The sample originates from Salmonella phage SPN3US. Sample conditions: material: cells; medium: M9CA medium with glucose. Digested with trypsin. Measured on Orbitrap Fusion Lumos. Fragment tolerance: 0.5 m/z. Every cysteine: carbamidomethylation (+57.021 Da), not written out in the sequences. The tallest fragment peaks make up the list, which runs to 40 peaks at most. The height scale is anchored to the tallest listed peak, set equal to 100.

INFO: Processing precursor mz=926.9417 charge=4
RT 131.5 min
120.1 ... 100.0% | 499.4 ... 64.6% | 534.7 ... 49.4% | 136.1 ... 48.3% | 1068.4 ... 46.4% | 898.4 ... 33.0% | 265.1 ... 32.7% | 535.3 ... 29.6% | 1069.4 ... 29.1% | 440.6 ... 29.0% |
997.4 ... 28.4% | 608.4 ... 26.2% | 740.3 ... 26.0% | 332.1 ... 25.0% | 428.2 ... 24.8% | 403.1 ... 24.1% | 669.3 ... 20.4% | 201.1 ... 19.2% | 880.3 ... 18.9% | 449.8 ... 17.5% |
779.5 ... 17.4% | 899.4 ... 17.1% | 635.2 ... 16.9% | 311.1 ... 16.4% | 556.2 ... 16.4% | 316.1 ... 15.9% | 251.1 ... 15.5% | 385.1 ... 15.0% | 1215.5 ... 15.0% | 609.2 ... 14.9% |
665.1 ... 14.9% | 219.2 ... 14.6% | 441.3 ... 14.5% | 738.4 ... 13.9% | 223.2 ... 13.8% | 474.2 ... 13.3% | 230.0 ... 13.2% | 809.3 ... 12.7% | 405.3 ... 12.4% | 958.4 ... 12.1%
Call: LGGAQEIASAVAFLASDEASYITGETLHVNGGM[+15.9949]YM[+15.9949]V 0.90
Elemental formula: C161H250N40O56S2
Ions assigned:
ion	m/z
imm(F)	120.1
imm(Y)	136.1
y2	265.1
y3	428.2
b10^2	449.8
b11^2	499.4
b12^2	534.7
b6	556.2
b13^2	608.4
b7	669.3
b8	740.3
b9-H2O	809.3
b10-H2O	880.3
b10	898.4
b10+i	899.4
b11	997.4
b12	1068.4
b12+i	1069.4
b13	1215.5